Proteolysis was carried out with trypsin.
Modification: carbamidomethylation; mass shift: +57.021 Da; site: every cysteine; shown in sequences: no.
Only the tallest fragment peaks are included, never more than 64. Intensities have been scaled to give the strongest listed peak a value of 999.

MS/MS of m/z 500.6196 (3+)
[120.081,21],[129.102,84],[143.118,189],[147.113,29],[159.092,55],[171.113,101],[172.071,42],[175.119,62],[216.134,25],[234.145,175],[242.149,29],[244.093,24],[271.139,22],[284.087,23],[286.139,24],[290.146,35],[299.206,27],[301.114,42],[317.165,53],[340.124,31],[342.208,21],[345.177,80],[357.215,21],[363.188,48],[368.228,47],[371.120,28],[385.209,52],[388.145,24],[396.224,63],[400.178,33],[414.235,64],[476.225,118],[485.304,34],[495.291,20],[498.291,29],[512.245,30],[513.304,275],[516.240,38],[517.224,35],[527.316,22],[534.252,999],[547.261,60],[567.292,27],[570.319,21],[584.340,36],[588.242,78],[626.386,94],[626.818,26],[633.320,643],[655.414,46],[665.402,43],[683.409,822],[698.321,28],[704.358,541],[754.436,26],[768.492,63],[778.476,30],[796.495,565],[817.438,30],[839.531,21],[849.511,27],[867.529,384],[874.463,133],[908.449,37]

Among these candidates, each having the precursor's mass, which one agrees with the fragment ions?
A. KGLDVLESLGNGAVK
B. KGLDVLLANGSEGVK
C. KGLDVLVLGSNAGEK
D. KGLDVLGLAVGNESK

It is D, KGLDVLGLAVGNESK.

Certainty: high
Interpreted peaks: 534.252: y5; 683.409: b7; 633.320: y6; 796.495: b8; 704.358: y7; 867.529: b9; 513.304: b5; 143.118: GL-CO internal; 234.145: y2; 874.463: y9; 171.113: GL internal; 626.386: b6; 129.102: y1-H2O; 345.177: y3-H2O; 414.235: b4; 396.224: b4-H2O; 317.165: y6 2+; 385.209: GLDV internal; 363.188: y3; 655.414: a7; 665.402: b7-H2O; 301.114: GNE internal; 172.071: GN internal; 516.240: y5-H2O; 517.224: y5-NH3; 778.476: b8-H2O; 817.438: y8; 147.113: y1; 242.149: GLA internal; 299.206: b3; 216.134: y2-H2O; 388.145: GNES internal; 286.139: GLD internal; 244.093: NE internal; 271.139: VGN internal; 839.531: a9; 342.208: b7 2+; 495.291: b5-H2O